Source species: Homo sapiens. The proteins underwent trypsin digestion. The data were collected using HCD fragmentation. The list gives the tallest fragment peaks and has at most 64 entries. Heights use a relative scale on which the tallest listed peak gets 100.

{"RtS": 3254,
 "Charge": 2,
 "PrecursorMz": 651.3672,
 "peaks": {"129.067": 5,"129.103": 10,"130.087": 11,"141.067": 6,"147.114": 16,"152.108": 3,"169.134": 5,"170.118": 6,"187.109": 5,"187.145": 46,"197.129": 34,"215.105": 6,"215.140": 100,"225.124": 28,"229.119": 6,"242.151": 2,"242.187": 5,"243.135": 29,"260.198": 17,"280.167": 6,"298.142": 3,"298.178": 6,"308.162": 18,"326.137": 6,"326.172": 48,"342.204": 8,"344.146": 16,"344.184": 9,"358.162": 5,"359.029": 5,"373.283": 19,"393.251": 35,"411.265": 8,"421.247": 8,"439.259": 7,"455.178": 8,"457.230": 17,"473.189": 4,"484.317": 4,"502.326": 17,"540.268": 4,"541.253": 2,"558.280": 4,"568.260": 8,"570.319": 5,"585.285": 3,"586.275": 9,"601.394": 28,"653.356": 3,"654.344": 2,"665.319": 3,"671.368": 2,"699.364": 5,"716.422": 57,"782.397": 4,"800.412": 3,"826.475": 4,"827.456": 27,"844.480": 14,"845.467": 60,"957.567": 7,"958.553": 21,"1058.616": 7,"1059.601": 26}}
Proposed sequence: ELTLQ[Deamidated]DVELLK
Estimated confidence: near certain, 98%
Mods: deamidation on Q5
Calculated mass: 1300.7126 Da
Matched intensity: 68%
Backbone bonds with an ion: 9 of 10
Species: Homo sapiens
Precursor neutral mass: 1300.720 Da
Labelled peaks:
y1 147.114
y2 260.198
y3 373.283
y4 502.326
y5 601.394
y6 716.422
y7 845.467
y8 958.553
y9 1059.601
b2 243.135
b3 344.184
b7 800.412
y1-H2O 129.103
y1-NH3 130.087
y2-H2O 242.187
y4-H2O 484.317
y7-H2O 827.456
b2-H2O 225.124
b3-H2O 326.172
b4-H2O 439.259
b7-H2O 782.397
a2 215.140
int(DV-CO) 187.109
int(DV) 215.105
int(VE) 229.119
int(VEL) 342.204
int(Q[Deamidated]DV) 344.146
int(LQ[Deamidated]D) 358.162
int(LQ[Deamidated]DV) 457.230
int(Q[Deamidated]DVE) 473.189